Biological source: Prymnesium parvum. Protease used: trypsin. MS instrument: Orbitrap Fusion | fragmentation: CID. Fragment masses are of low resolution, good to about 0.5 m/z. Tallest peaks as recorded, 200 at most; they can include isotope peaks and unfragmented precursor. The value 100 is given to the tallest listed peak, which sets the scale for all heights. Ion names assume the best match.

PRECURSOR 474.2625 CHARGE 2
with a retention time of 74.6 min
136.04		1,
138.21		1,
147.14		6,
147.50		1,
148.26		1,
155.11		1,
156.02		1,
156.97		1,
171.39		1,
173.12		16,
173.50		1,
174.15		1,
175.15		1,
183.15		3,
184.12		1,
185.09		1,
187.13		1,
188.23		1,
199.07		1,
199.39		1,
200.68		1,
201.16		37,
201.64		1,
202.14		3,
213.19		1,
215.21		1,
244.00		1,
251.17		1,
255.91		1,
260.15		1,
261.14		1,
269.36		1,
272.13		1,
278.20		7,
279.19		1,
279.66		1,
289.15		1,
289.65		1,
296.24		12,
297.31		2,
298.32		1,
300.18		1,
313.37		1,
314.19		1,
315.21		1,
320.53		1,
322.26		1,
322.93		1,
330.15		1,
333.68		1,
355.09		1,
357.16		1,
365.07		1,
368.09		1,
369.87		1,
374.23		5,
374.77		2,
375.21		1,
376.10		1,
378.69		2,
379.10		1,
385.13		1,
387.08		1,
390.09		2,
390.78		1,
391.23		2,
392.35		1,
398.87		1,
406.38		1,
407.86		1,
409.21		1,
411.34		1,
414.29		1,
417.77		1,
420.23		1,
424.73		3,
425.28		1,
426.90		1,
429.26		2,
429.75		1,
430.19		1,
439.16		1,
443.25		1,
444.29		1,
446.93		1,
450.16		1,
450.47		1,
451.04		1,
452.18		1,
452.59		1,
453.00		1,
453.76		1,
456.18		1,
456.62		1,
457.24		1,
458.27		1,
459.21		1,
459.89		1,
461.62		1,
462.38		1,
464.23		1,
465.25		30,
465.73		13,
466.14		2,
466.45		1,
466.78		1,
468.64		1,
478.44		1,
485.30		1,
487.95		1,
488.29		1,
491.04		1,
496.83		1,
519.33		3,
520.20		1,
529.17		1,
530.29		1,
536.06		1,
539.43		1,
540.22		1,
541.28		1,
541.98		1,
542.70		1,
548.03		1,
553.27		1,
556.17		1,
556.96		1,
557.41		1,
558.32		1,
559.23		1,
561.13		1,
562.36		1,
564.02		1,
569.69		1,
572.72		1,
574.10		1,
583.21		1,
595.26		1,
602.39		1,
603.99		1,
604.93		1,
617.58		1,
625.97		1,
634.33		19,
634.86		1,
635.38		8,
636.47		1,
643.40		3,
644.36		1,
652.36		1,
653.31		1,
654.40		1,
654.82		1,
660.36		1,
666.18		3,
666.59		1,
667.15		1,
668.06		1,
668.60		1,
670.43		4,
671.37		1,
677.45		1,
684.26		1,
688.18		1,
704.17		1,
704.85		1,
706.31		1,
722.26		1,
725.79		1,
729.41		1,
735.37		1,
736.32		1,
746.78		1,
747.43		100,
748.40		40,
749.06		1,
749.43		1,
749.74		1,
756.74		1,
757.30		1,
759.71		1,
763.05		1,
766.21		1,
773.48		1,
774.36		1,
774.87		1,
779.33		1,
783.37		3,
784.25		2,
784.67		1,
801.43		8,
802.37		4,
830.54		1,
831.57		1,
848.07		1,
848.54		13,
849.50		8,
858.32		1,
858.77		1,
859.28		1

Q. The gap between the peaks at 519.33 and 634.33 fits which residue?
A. Observed difference: 115.00. Matching residue: aspartate (D). Residue mass: 115.03.

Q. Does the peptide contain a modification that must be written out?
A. None.

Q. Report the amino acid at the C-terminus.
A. K, that is, lysine.

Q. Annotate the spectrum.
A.
y1 +K	147.14
y2 +M	278.20
y3 +I	391.23
y4 +Q	519.33
y5 +D	634.33
y6 +L	747.43
y7 +T	848.54
y7^2	424.73
b2 +VT	201.16
b4 +LD	429.26
b6 +QI	670.43
b7 +M	801.43
b2-H2O	183.15
b3-H2O	296.24
b7-H2O	783.37
a2	173.12
precursor-H2O^2	465.25
y3+i	392.35
y4+i	520.20
b6+i	671.37
y6+i	748.40
b7-H2O+i	784.25
b7+i	802.37
y7+i	849.50

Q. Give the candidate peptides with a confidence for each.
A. VTLDQIMK
Match confidence: 99%

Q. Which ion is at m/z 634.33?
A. At m/z 634.33: y5, corresponding to the last 5 residues (DQIMK), charge 1+.

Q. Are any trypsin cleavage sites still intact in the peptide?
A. The peptide contains none.

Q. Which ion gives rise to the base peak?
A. The ion y6 accounts for m/z 747.43: the last 6 residues (LDQIMK), charge 1+.

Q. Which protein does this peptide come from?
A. J domain-containing protein (AB1Y20_005805, A0AB34J317), residues 170 to 177.